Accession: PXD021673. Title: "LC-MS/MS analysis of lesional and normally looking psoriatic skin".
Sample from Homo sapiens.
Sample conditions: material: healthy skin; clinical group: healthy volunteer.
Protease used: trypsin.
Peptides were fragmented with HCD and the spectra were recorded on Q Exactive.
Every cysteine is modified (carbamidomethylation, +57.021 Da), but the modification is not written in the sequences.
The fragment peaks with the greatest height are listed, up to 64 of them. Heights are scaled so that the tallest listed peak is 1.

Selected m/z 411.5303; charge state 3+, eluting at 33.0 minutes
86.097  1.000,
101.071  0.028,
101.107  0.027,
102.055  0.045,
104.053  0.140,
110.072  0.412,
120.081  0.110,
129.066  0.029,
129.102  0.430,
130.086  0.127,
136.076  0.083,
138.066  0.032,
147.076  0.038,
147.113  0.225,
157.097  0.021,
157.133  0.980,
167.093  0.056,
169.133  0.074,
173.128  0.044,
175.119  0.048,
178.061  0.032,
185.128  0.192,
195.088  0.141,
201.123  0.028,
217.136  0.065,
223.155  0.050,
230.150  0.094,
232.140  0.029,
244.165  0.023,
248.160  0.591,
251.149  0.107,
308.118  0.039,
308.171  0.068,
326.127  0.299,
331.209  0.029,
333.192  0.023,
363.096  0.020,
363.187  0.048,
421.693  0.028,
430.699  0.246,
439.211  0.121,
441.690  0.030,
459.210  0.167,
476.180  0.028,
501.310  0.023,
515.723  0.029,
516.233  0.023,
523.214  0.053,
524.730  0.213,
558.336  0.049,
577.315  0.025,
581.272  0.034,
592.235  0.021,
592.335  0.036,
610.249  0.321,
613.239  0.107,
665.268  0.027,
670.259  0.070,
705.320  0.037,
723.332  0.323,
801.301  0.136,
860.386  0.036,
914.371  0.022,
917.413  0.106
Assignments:
- 147.113: y1
- 248.160: y2
- 363.187: y3
- 523.214: y4
- 610.249: y5
- 723.332: y6
- 860.386: y7
- 430.699: y7 2+
- 917.413: y8
- 459.210: y8 2+
- 524.730: y9 2+
- 581.272: y10 2+
- 185.128: b2
- 129.102: y1-H2O
- 130.086: y1-NH3
- 230.150: y2-H2O
- 592.235: y5-H2O
- 705.320: y6-H2O
- 421.693: y7-H2O 2+
- 515.723: y9-H2O 2+
- 157.133: a2
- 167.093: int. GH-CO
- 173.128: int. LS-CO
- 195.088: int. GH
- 201.123: int. LS
- 223.155: int. HL-CO
- 251.149: int. HL
- 308.171: int. GHL
- 326.127: int. MGH
- 363.096: int. SCD
- 439.211: int. LMGH
- 476.180: int. LSCD
- 86.097: imm(L/I)
- 101.107: imm(K)
- 104.053: imm(M)
- 110.072: imm(H)
Candidate sequences:
  ALMGHLSCDTK (confident)
Mods: only the fixed ones
Theoretical neutral mass: 1231.5689 Da
Share of listed intensity explained: 84%
Cleavages seen: 10 of 10
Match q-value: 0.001
Source protein: Apolipoprotein B-100 (APOB, P04114)
Species: Homo sapiens
Order not fixed by the main ion series: none